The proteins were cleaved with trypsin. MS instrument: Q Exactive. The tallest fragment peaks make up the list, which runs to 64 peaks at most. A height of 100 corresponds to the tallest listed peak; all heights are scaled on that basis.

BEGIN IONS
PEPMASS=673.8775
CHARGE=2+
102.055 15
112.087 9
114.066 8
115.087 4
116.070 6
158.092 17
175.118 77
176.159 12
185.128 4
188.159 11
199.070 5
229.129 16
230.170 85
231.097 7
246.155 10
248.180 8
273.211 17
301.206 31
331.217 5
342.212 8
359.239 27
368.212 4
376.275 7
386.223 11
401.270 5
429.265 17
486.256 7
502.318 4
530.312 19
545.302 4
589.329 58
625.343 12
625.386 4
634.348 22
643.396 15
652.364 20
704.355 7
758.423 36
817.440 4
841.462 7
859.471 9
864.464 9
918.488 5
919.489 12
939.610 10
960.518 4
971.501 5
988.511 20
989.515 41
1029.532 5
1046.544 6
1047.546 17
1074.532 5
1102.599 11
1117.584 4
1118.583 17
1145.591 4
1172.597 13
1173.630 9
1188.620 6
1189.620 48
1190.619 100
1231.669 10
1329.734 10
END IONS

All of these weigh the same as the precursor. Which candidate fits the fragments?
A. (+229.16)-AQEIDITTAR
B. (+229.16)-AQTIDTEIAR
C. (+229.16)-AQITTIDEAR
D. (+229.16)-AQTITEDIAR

B ((+229.16)-AQTIDTEIAR).

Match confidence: confident
Explained peaks:
* 102.055 = imm. E
* 112.087 = imm. R-NH3
* 158.092 = y1-NH3
* 175.118 = y1
* 185.128 = internal IA
* 229.129 = y2-NH3
* 230.170 = tag ion
* 231.097 = internal TE
* 246.155 = y2
* 273.211 = a1
* 301.206 = b1
* 342.212 = y3-NH3
* 359.239 = y3
* 401.270 = a2
* 429.265 = b2
* 502.318 = a3
* 530.312 = b3
* 589.329 = y5
* 625.386 = b4-H2O
* 643.396 = b4
* 704.355 = y6
* 758.423 = b5
* 817.440 = y7
* 841.462 = b6-H2O
* 859.471 = b6
* 918.488 = y8
* 960.518 = a7
* 988.511 = b7
* 1046.544 = y9